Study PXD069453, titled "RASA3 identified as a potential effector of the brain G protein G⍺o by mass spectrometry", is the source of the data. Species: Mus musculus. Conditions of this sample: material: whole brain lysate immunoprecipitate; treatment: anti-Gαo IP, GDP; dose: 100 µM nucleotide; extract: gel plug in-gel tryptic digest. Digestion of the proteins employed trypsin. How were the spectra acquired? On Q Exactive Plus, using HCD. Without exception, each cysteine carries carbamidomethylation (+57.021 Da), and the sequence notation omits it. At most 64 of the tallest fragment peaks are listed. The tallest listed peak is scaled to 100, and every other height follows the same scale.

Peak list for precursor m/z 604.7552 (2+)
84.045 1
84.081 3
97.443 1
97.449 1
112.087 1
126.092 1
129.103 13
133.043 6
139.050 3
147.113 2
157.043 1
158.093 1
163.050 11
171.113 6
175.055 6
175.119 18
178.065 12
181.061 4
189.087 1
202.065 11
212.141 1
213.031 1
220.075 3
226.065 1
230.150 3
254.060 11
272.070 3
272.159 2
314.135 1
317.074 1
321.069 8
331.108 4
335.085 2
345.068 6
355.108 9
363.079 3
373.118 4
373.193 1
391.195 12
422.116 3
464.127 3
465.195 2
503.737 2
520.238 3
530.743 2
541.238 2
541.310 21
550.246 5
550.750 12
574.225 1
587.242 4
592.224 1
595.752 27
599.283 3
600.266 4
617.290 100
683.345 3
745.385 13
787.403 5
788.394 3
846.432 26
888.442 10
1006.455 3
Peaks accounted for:
617.290  y5
595.752  parent-H2O 2+
846.432  y7
175.119  y1
745.385  y6
391.195  y3
345.068  b2-H2O
175.055  a1
133.043  immonium C(cam)
600.266  y5-NH3
363.079  b2
84.081  immonium K-NH3
230.150  TK internal
520.238  y4
464.127  b3
1006.455  y8
599.283  y5-H2O
335.085  a2
503.737  y8 2+
158.093  y1-NH3
84.045  immonium E-H2O
592.224  b4
112.087  immonium R-NH3
212.141  TK-H2O internal
314.135  PES internal
373.193  y6 2+
Interpretation: (+42.01)-CCTKPESER
Match confidence: 0.90
Mods: acetylation on the N-terminus | Formula: C46H77N15O19S2 | Precursor error: -0.3 ppm | Explained intensity: 57% | Bond coverage: 7 of 8 | Protein: Albumin (ALB, P02769) | Measured neutral mass: 1207.496 Da | Order not shown by the fragments: S7-E8